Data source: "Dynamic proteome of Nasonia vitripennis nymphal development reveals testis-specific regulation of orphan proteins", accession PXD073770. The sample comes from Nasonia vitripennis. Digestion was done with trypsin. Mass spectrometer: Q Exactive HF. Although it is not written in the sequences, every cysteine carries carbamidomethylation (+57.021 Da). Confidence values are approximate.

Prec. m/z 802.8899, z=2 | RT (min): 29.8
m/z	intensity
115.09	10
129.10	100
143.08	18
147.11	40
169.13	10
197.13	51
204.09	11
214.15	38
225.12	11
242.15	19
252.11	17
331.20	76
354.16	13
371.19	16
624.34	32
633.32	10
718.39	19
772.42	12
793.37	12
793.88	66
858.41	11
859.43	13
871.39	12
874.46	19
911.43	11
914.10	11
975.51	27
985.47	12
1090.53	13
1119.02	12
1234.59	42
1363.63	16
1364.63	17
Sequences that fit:
1. QLESGDTAGLNSTPSK (99%)
Calculated mass: 1603.7689 Da
Precursor mass error: -2.3 ppm
Intensity explained: 66%
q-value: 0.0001
From protein: CCR4-NOT transcription complex subunit 11 (100121451, A0A7M7G6F5)
Residues: 436-451
Residues the ladder does not order: Q1-L2, S4-G5, A8-L10, N11-T13, P14-S15
Assigned peaks: 147.11 is y1, 331.20 is y3, 633.32 is y6, 874.46 is y9, 975.51 is y10, 1090.53 is y11, 1234.59 is y13, 1363.63 is y14, 242.15 is b2, 371.19 is b3, 129.10 is y1-H2O, 225.12 is b2-NH3, 354.16 is b3-NH3, 214.15 is a2, 793.88 is p-H2O++, 1364.63 is y14 iso1